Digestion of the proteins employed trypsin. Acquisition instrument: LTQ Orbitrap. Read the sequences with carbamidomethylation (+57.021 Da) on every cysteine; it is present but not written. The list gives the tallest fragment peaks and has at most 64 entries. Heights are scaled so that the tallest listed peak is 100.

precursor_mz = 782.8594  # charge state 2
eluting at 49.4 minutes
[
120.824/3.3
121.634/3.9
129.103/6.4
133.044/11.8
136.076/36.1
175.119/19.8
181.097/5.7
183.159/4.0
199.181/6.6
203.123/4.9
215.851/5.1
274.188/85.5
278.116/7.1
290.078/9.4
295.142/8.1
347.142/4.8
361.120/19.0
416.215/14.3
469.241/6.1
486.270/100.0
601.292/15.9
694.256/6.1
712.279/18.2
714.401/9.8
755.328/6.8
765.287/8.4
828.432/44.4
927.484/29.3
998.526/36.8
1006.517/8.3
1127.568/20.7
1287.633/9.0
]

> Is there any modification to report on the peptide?
No modifications to list.

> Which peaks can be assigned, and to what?
175.119 = y1, 274.188 = y2, 486.270 = y4, 601.292 = y5, 828.432 = y7, 927.484 = y8, 998.526 = y9, 1127.568 = y10, 278.116 = b3, 469.241 = y4-NH3, 290.078 = internal-CE, 361.120 = internal-CEA, 133.044 = C(cam) immonium, 136.076 = Y immonium

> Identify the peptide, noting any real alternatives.
GGYCEAVNLDPDVR
Conf.: secure
Other contenders: none

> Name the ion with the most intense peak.
m/z 486.270 is identified as y4, representing the last 4 residues (PDVR), charge 1+.